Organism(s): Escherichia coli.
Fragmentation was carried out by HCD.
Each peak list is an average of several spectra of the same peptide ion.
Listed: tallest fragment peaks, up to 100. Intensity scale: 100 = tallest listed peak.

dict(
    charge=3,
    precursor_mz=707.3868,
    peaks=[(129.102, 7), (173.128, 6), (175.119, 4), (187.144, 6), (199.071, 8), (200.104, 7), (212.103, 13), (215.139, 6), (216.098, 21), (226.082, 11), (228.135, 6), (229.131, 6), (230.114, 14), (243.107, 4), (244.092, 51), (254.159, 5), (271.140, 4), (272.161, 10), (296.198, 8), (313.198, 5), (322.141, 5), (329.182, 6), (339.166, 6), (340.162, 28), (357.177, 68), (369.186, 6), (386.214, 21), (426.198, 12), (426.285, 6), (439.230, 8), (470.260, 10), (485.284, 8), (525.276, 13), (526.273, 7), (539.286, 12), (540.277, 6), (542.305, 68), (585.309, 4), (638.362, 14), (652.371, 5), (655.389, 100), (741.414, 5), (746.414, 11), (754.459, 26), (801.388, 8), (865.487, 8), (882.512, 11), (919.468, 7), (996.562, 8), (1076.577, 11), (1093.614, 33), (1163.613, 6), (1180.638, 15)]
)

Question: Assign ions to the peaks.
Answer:
y2 +PN	230.114
y3 +R	386.214
y4 +V	485.284
y5 +G	542.305
y6 +I	655.389
y7 +V	754.459
y8 +Q	882.512
y9 +N	996.562
y10 +P	1093.614
y11 +S	1180.638
b2 +NE	244.092
b3 +L	357.177
b4 +L	470.260
b7 +SLA	741.414
y2-H2O	212.103
y3-NH3	369.186
y5-NH3	525.276
y6-NH3	638.362
y8-NH3	865.487
y10-NH3	1076.577
y11-NH3	1163.613
b2-H2O	226.082
b3-H2O	339.166
b5-H2O	539.286
b6-H2O	652.371
a2	216.098
a3	329.182
int AQ	200.104
int QV	228.135
int NQ	243.107
int RP	254.159
int AAQ	271.140
int SLA	272.161
int GVR	313.198
int PNQ	340.162
int IGVR	426.285
int PNQV	439.230
y5-NH3 13C	526.273

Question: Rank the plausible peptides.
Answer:
1. NELLSLAAQSPNQVIGVRPN | 99%

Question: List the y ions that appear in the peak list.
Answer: y2, y3, y4, y5, y6, y7, y8, y9, y10 and y11.

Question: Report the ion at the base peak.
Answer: The peak at m/z 655.389 is the ion y6, which here means the last 6 residues (IGVRPN), charge 1+.

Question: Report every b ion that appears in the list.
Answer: b2, b3, b4 and b7.